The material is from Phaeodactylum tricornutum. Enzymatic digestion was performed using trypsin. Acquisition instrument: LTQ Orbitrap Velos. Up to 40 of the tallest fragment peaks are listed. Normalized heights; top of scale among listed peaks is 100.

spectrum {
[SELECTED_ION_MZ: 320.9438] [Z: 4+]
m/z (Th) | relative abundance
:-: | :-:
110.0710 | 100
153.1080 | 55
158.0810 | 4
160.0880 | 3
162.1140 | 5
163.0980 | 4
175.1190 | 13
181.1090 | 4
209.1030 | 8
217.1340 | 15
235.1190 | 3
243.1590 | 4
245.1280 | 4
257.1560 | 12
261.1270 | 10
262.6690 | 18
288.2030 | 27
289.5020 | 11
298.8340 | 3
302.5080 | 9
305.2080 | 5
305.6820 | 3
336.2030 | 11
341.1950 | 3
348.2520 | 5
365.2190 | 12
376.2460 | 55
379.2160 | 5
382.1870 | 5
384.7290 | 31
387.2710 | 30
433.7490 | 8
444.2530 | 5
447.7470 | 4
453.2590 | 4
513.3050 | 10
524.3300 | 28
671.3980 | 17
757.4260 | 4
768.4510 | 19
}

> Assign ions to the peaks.
110.0710  H immonium
175.1190  y1
217.1340  int. PF-CO
235.1190  int. HP
245.1280  int. PF
257.1560  b2^2
262.6690  y4^2
288.2030  y2
298.8340  b5^3
302.5080  y7^3
305.6820  b3^2
336.2030  y5^2
348.2520  a1
376.2460  b1
379.2160  b4^2
382.1870  int. HPF
384.7290  y6^2
387.2710  y3
447.7470  b5^2
453.2590  y7^2
513.3050  b2
524.3300  y4
671.3980  y5
757.4260  b4
768.4510  y6

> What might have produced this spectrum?
(itraq8)-AHPFHVLR
Certainty: almost certain, 99%

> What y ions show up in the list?
y1, y2, y3, y4, y5, y6 and y7.

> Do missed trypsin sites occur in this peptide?
None.